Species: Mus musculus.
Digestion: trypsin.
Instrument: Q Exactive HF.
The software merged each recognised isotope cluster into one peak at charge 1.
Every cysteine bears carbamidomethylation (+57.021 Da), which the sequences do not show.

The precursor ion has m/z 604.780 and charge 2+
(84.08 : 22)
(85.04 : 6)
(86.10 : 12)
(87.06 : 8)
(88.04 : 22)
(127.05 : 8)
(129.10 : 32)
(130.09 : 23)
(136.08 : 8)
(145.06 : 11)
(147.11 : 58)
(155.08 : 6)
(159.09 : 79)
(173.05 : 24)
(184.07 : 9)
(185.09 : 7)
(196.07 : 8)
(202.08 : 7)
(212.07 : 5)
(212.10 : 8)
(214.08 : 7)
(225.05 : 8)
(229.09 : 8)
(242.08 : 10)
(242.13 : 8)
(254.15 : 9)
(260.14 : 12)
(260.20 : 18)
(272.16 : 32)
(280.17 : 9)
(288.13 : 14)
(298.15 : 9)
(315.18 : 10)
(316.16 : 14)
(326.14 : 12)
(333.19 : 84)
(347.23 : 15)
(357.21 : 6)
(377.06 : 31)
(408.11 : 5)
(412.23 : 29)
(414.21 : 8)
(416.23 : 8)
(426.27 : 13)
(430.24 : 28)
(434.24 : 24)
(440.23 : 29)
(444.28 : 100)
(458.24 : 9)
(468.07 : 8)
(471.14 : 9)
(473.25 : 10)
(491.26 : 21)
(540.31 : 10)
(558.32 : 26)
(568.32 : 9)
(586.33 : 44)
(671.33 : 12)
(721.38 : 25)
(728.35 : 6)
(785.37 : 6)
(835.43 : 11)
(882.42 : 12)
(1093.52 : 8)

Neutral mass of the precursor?
1207.545 Da, from (m/z − 1.00728) × 2.

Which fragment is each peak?
  147.11 y1
  260.20 y2
  347.23 y3
  444.28 y4
  558.32 y5
  721.38 y6
  835.43 y7
  1093.52 y10
  173.05 b2
  129.10 y1-H2O
  130.09 y1-NH3
  426.27 y4-H2O
  540.31 y5-H2O
  242.08 b3-H2O
  471.14 b5-NH3
  88.04 a1
  145.06 a2
  84.08 Imm-K-NH3
  86.10 Imm-L/I
  87.06 Imm-N
  136.08 Imm-Y

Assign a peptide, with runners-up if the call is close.
DGSNNYNPSLK (high)

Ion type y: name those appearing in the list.
y1, y2, y3, y4, y5, y6, y7 and y10.